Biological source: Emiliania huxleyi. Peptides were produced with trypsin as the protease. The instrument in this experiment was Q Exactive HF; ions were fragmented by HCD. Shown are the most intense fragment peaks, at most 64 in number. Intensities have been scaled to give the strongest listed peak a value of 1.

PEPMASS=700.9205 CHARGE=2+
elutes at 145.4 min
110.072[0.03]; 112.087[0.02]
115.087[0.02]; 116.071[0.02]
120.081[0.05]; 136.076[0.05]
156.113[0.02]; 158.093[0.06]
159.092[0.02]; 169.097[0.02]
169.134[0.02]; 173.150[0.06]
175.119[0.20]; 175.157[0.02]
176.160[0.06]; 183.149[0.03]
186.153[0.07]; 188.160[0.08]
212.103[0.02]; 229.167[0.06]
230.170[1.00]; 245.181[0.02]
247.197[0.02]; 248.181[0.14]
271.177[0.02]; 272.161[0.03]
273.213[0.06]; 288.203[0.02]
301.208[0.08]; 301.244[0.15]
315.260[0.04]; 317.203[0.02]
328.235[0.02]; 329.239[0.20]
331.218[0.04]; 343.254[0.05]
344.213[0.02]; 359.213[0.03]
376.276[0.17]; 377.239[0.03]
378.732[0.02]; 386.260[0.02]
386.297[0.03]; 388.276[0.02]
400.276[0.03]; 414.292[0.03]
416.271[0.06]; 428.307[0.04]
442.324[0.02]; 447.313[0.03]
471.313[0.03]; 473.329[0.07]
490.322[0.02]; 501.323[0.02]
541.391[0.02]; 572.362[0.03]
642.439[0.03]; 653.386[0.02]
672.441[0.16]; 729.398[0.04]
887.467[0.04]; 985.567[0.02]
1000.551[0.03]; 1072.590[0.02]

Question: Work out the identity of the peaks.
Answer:
175.12 → y1
288.20 → y2
672.44 → y6
985.57 → y9
1072.59 → y10
329.24 → b1
416.27 → b2
729.40 → b5
887.47 → b7
1000.55 → b8
158.09 → y1-NH3
271.18 → y2-NH3
301.24 → a1
388.28 → a2
272.16 → int. TGL
112.09 → R-NH3 immonium
230.17 → intact tag

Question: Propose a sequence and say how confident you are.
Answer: (tmt)-VSPTDTGLLLR
Estimated probability: 0.99

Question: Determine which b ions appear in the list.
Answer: b1, b2, b5, b7 and b8.